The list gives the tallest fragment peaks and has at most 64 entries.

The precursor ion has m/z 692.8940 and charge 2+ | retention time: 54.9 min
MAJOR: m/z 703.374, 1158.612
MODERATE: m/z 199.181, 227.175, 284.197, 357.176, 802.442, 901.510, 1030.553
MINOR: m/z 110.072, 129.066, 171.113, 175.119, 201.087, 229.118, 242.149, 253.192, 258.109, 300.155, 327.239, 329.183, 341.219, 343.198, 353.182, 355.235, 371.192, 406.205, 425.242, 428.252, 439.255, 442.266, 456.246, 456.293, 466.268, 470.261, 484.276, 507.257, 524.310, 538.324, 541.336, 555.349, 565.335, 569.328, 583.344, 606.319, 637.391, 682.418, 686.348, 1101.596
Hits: {"LLGAEVVPVTSGSR": "firm"}
Mods: none
Precursor error: +0.9 ppm
Intensity explained: 90%
Observed mass: 1383.773 Da
Assigned peaks: internal-GA = 129.07, internal-LG = 171.11, y1 = 175.12, a2 = 199.18, internal-AE = 201.09, b2 = 227.18, internal-EV = 229.12, internal-LGA = 242.15, internal-GAE = 258.11, b3 = 284.20, internal-AEV = 300.16, a4 = 327.24, b4 = 355.24, internal-GAEV = 357.18, internal-LGAE = 371.19, y4 = 406.21, internal-EVVP = 425.24, b5-H2O = 466.27, b5 = 484.28, y5 = 507.26, a6 = 555.35, b6-H2O = 565.34, b6 = 583.34, y6 = 606.32, b7 = 682.42, y7-NH3 = 686.35, y7 = 703.37, y8 = 802.44, y9 = 901.51, y10 = 1030.55, y11 = 1101.60, y12 = 1158.61

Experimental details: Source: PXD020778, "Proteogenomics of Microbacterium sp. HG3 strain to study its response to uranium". Sample: Microbacterium sp. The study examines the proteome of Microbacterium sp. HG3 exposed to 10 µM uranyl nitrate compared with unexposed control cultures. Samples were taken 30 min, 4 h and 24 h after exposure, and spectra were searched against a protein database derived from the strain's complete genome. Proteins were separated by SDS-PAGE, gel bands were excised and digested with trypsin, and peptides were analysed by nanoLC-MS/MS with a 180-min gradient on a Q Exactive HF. Conditions of this sample: strain: HG3. Protease for the digest: trypsin. Data were collected on Q Exactive HF.